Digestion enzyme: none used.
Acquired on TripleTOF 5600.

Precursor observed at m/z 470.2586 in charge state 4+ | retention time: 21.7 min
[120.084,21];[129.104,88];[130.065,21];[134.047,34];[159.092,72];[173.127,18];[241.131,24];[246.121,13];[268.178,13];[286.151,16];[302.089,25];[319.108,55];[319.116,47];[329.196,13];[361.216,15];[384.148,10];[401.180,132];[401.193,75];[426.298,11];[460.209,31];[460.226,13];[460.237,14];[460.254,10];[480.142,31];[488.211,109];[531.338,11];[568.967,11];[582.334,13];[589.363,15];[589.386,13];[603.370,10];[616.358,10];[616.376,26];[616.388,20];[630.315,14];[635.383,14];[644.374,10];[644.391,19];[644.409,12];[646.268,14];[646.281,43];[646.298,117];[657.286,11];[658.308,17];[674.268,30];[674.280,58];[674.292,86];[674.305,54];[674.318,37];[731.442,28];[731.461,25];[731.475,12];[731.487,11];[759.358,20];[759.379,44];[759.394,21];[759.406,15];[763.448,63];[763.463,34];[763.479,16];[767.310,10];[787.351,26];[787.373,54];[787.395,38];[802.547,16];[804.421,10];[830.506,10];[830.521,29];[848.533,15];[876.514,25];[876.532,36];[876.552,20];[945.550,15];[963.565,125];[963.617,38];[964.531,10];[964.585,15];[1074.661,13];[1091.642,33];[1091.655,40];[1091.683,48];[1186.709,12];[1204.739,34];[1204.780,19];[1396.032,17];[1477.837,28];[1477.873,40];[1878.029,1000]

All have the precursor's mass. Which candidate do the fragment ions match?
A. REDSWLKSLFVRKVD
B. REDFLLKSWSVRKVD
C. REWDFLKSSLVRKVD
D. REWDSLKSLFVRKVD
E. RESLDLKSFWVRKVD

REDSWLKSLFVRKVD, candidate A.

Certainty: confident, 99%
Peak identities: 1878.029 = prec; 401.180 = b(3); 963.565 = y(8); 646.298 = a(5); 488.211 = b(4); 674.292 = b(5); 159.092 = immonium W; 763.448 = y(6); 787.373 = b(6); 759.379 = a(6); 1091.655 = y(9); 876.532 = y(7); 134.047 = y(1); 1204.739 = y(10); 1477.837 = y(12); 616.376 = y(5); 286.151 = b(2); 759.406 = b(12)(2+); 945.550 = y(8)-H2O; 582.334 = b(14)(3+); 531.338 = internal-FVRK; 384.148 = b(3)-NH3